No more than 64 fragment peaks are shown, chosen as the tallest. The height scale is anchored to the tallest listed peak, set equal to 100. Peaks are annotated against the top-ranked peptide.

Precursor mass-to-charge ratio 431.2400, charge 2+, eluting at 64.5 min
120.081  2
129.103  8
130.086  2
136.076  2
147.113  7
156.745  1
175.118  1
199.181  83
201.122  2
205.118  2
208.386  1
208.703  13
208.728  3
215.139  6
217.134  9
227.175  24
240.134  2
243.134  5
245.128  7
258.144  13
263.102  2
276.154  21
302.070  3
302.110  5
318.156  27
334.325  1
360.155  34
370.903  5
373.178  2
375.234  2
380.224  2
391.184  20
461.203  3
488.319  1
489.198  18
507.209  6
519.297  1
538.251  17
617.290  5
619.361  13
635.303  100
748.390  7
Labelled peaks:
147.113: y1
276.154: y2
391.184: y3
538.251: y4
635.303: y5
318.156: y5^2
748.390: y6
227.175: b2
129.103: y1-H2O
130.086: y1-NH3
258.144: y2-H2O
617.290: y5-H2O
199.181: a2
217.134: int(PF-CO)
245.128: int(PF)
263.102: int(FD)
360.155: int(PFD)
489.198: int(PFDE)
120.081: immonium F
Best hit: ILPFDEK, probability 99%
Molecular formula: C41H64N8O12
Monoisotopic mass: 860.4644 Da
Precursor mass error: +1.2 ppm
Share of listed intensity explained: 83%
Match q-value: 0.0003

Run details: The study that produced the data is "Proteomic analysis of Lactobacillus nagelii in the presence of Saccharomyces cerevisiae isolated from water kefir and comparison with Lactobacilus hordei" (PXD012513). Proteins were proteolysed with trypsin. Setup: Q Exactive HF, HCD.